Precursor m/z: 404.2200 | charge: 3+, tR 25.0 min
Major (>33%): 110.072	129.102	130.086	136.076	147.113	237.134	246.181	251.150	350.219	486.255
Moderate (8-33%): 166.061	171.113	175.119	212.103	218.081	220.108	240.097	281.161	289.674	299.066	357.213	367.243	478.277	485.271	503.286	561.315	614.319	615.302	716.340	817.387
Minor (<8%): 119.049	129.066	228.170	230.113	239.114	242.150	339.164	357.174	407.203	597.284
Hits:
#1 VHLQTQ(deam)QEVK, good, 90%
#2 VHLQTQQEVK via the M+1 peak, speculative, 5%
Either deamidation, or the instrument picked a heavier isotope.
Mods: deamidation on Q6
Elemental formula: C52H87N15O18
Calculated mass: 1209.6354 Da
Bonds covered: 6 of 9
Measured neutral mass: 1209.638 Da
Fragment assignments for the first candidate: 110.072: imm. H, 129.102: y1-H2O, 130.086: y1-NH3, 147.113: y1, 212.103: int(QT-H2O), 228.170: y2-H2O, 230.113: int(QT), 237.134: b2, 242.150: int(LQ), 246.181: y2, 251.150: int(HL), 281.161: b5-H2O^2+, 339.164: int(QEV-H2O), 350.219: b3, 357.174: int(QEV), 357.213: y3-H2O, 478.277: b4, 485.271: y4-H2O, 486.255: y4-NH3, 503.286: y4, 561.315: b5-H2O, 614.319: y5-H2O, 615.302: y5-NH3, 716.340: y6-NH3

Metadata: Taxonomy: Homo sapiens. Digest: trypsin. Fragmentation: HCD.